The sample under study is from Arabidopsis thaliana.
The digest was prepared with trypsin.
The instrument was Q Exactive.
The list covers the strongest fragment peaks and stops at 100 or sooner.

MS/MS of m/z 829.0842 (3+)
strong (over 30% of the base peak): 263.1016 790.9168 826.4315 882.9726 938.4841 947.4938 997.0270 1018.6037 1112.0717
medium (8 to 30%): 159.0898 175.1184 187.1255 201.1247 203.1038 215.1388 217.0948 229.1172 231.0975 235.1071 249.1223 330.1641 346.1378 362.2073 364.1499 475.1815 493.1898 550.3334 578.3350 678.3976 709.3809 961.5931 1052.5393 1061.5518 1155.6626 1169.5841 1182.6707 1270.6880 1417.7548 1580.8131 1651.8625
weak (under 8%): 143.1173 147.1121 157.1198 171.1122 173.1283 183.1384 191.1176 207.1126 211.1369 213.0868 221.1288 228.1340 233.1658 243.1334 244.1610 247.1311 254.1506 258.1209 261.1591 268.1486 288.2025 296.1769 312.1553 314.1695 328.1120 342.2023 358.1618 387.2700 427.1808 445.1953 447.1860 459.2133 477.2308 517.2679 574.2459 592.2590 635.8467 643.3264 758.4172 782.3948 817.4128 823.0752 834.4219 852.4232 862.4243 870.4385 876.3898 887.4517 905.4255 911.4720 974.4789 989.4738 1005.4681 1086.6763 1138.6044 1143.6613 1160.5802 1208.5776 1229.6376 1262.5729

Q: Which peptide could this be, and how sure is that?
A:
#1 FDTEVELAYFDHGGILQYVIR (99%)

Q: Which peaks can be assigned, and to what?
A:
ion	m/z
y1	175.1184
y2	288.2025
y3	387.2700
y4	550.3334
y5	678.3976
y9	1018.6037
y10	1155.6626
y10(2+)	578.3350
y11	1270.6880
y11(2+)	635.8467
y12	1417.7548
y12(2+)	709.3809
y13	1580.8131
y13(2+)	790.9168
y14	1651.8625
y14(2+)	826.4315
y15(2+)	882.9726
y16(2+)	947.4938
y17(2+)	997.0270
y18(2+)	1061.5518
y19(2+)	1112.0717
y20(2+)	1169.5841
b2	263.1016
b3	364.1499
b4	493.1898
b5	592.2590
b8	905.4255
y13-17(2+)	782.3948
y16-18(2+)	938.4841
y18-18(2+)	1052.5393
y20-18(2+)	1160.5802
b3-18	346.1378
b4-18	475.1815
b5-18	574.2459
a2	235.1071
precursor-18(3+)	823.0752
internal GI-28	143.1173
internal GI	171.1122
internal EV-28	201.1247
internal TE-28	203.1038
internal TE-18	213.0868
internal EL-28	215.1388
internal GGI	228.1340
internal EV	229.1172
internal TE	231.0975
internal EL	243.1334
internal TEV-18	312.1553
internal ELA	314.1695
internal TEV	330.1641
internal VEL	342.2023
internal EVE	358.1618
internal DTEV	445.1953
internal ELAY	477.2308

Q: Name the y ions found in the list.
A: y1, y2, y3, y4, y5, y9, y10, y11, y12, y13, y14, y15, y16, y17, y18, y19 and y20.

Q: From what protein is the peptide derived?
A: Aconitate hydratase 1 (ACO1, Q42560), residues 873 to 893.